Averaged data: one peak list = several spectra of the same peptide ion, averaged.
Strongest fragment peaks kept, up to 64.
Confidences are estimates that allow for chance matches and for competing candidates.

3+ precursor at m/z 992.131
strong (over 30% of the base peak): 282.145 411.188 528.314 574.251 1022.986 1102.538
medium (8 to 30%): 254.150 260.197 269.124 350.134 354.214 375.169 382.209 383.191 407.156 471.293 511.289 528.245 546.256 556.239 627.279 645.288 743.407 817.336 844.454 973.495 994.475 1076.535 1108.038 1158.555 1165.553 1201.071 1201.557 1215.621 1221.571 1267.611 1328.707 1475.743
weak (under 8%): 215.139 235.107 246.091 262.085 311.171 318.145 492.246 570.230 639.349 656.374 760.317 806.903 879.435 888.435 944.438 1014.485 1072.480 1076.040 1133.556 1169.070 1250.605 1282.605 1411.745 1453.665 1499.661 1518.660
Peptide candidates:
1) Q[Gln->pyro-Glu]VAEYADGIGPDYHM[Oxidation]LIEETSQPGNIK (confident)
Modifications: cyclisation to pyroglutamate on Q1 and oxidation on M15
Calculated monoisotopic mass: 2973.3702 Da
Bonds covered: 20 of 26
Protein: Glycerophosphodiester phosphodiesterase, periplasmic (glpQ, P09394)
Protein positions: 269-295
Peak annotations: 235.11 is internal YA | 254.15 is a3 | 260.20 is y2 | 269.12 is internal PGN | 282.15 is b3 | 350.13 is internal YAD | 382.21 is internal PGNI | 383.19 is a4 | 407.16 is internal YADG | 411.19 is b4 | 511.29 is y5-NH3 | 528.31 is y5 | 546.26 is a5 | 556.24 is b5-H2O | 574.25 is b5 | 627.28 is b6-H2O | 639.35 is y6-NH3 | 645.29 is b6 | 656.37 is y6 | 743.41 is y7 | 760.32 is b7 | 806.90 is y14^2 | 817.34 is b8 | 844.45 is y8 | 879.44 is y15-H2O^2 | 888.44 is y15^2 | 973.50 is y9 | 994.48 is y17^2 | 1022.99 is y18^2 | 1076.04 is y20-CH4SO^2 | 1076.54 is y20-CH4SO^2 iso1 | 1102.54 is y10 | 1108.04 is y20^2 | 1133.56 is y21-CH4SO^2 | 1165.55 is y21^2 | 1169.07 is y22-CH4SO^2 | 1201.07 is y22^2 | 1201.56 is y22^2 iso1 | 1215.62 is y11 | 1250.61 is y23-CH4SO^2 | 1282.61 is y23^2 | 1328.71 is y12 | 1411.75 is y13-CH4SO | 1475.74 is y13

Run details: The sample is from Escherichia coli. The spectra were recorded with HCD fragmentation.